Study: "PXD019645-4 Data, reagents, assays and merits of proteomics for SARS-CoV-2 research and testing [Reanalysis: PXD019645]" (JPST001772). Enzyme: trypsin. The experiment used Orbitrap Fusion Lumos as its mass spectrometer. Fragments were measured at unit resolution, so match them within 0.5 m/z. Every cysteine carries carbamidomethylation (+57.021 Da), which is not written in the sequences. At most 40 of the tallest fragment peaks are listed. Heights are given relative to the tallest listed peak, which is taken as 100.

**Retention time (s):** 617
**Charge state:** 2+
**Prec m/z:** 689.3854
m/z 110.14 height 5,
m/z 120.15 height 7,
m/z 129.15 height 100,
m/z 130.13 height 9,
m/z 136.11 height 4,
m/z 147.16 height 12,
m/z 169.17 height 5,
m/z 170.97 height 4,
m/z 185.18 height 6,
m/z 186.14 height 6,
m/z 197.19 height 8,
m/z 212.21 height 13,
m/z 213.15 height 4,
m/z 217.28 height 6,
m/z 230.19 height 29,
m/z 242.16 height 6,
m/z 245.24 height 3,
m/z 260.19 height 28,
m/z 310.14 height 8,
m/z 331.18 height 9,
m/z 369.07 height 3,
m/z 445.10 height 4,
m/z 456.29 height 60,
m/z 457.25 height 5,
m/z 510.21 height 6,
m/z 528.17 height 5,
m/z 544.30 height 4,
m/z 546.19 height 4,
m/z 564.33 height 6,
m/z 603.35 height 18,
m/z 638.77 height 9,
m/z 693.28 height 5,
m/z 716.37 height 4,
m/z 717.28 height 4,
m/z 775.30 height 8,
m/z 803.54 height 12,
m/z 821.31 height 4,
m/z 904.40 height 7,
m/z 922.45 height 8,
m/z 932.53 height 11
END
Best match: TKTDESLFPVLK
P(correct): 0.99
Could also be: nothing close
Modifications: none
Calculated mass: 1376.7551 Da
Share of listed intensity explained: 75%
Backbone bonds with an ion: 10 of 11
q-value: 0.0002
Precursor neutral mass: 1376.756 Da
Stretches of unproven order: P9-V10
Peak assignments: 120.15: Imm-F, 129.15: y1-H2O, 147.16: y1, 212.21: b2-H2O, 230.19: b2, 242.16: y2-H2O, 260.19: y2, 331.18: b3, 456.29: y4, 457.25: y4 isotope, 603.35: y5, 638.77: y11++, 716.37: y6, 775.30: b7, 803.54: y7, 904.40: b8-H2O, 922.45: b8, 932.53: y8